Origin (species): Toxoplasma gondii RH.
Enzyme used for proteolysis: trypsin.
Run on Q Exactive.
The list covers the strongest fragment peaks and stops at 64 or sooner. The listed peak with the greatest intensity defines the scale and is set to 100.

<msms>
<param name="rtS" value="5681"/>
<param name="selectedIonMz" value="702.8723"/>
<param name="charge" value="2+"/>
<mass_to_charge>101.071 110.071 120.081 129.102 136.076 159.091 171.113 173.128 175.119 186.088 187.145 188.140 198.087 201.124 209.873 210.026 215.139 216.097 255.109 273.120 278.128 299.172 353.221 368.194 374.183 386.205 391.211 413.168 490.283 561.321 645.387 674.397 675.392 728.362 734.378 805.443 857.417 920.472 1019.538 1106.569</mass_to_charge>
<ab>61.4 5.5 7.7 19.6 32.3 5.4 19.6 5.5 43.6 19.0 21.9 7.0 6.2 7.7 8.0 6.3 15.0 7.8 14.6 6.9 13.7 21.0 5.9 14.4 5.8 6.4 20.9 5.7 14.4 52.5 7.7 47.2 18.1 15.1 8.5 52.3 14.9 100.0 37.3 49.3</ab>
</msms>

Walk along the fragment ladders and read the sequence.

The 2+ precursor ion, m/z 702.8723, has neutral mass 1403.730 Da.

Series: y; read from: C-terminus; start: water plus a proton (19.018):
y1 175.119: +156.101 = R
y2 278.128: +103.009 = C
y3 391.211: +113.083 = L/I
y4 490.283: +99.072 = V
y5 561.321: +71.038 = A
y6 674.397: +113.076 = L/I
y7 805.443: +131.046 = M
y8 920.472: +115.029 = D
y9 1019.538: +99.066 = V
y10 1106.569: +87.031 = S
Subtract the last y ion from the whole peptide (MH+): 298.17 = a stretch that the mass alone does not identify

The b ladder begins at 1.007 (a proton) and is read from the N-terminus:
b2 171.113: +170.106 = a gap, perhaps A + V, or G + L/I
b3 299.172: +128.059 = Q
b4 386.205: +87.033 = S

These steps get as far as [170.106 Da]QSVDMLAVLCR, leaving the gaps open. L = Leu or Ile.

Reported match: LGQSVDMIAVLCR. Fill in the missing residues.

Gap 170.106 -> LG (170.106)
Its calculated mass is 1403.726 Da, and the precursor gives 1403.730.

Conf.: high
What each peak is: 101.071: imm(Q); 171.113: b2; 175.119: y1; 186.088: GQ internal; 198.087: QS-H2O internal; 216.097: QS internal; 255.109: GQS-H2O internal; 273.120: GQS internal; 278.128: y2; 299.172: b3; 368.194: b4-H2O; 374.183: y3-NH3; 386.205: b4; 391.211: y3; 490.283: y4; 561.321: y5; 674.397: y6; 805.443: y7; 920.472: y8; 1019.538: y9; 1106.569: y10